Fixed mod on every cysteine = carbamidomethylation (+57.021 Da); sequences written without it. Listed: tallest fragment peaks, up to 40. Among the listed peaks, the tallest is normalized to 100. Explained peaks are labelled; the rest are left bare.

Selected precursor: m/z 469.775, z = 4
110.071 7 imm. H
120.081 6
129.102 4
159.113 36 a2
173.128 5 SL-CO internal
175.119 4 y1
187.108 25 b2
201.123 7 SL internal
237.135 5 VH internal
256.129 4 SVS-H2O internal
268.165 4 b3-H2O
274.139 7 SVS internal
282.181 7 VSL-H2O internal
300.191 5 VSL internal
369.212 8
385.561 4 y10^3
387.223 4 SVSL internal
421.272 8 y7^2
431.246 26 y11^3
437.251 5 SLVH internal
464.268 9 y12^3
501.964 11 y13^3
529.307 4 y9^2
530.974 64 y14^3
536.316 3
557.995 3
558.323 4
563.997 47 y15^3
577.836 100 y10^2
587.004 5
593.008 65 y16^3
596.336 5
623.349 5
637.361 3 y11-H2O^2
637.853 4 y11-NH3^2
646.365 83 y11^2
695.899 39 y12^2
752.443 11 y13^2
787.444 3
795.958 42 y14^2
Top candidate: VSVSLVHPSEGIRVLQR
Posterior probability: 99%
Alternatives: none found
Mods: none
Calculated mass: 1875.0690 Da
Matched intensity: 93%
Measured neutral mass: 1875.071 Da
Order not shown by the fragments: S9-E10, G11-Q16

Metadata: Sample conditions: run type: standard. Fragmentation mode: HCD. Sample: chemically synthesised peptides.